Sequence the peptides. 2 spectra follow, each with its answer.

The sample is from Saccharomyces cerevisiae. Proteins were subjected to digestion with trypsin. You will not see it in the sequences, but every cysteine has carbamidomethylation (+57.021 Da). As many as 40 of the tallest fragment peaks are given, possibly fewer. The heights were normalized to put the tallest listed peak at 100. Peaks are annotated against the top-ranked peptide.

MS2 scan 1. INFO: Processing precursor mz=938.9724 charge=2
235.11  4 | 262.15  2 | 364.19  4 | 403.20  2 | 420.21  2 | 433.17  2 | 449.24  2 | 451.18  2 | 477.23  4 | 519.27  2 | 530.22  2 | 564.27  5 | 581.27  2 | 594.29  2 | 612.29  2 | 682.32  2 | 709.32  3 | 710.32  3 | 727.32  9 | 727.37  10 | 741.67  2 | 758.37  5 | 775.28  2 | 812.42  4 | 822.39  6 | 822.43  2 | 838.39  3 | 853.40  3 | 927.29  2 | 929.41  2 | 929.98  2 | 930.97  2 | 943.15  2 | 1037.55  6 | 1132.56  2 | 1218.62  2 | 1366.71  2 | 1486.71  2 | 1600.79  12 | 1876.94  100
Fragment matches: prec (1876.94), y14 (1600.79), y6 (727.37), b6 (727.32), b7-H2O (822.39), y9 (1037.55), b3 (364.19), FTDL internal (477.23), b6-H2O (709.32), y6-NH3 (710.32), y9^2 (519.27), PPRDD internal (581.27), b5-H2O (594.29), y12 (1366.71), b5 (612.29), y2 (262.15), SFTD internal (451.18), ISFT internal (449.24), b10-H2O (1132.56), prec-H2O^2 (929.98)
Putative peptide: YISFTDLPVNPPRDDK - 99%

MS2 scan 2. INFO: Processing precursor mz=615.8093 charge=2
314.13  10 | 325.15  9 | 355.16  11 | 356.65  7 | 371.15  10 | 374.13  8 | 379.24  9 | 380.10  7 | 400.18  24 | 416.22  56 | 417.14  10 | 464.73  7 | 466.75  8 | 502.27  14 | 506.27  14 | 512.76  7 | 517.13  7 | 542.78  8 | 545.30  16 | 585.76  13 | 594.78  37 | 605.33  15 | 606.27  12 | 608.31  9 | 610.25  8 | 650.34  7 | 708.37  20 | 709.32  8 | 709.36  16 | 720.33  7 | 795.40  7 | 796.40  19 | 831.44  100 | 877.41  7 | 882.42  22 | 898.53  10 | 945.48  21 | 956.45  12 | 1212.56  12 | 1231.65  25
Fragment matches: y7 (831.44), y7^2 (416.22), b4 (400.18), y8 (945.48), y4 (506.27), y8-NH3^2 (464.73)
Putative peptide: GDINPEVSMIR - 90%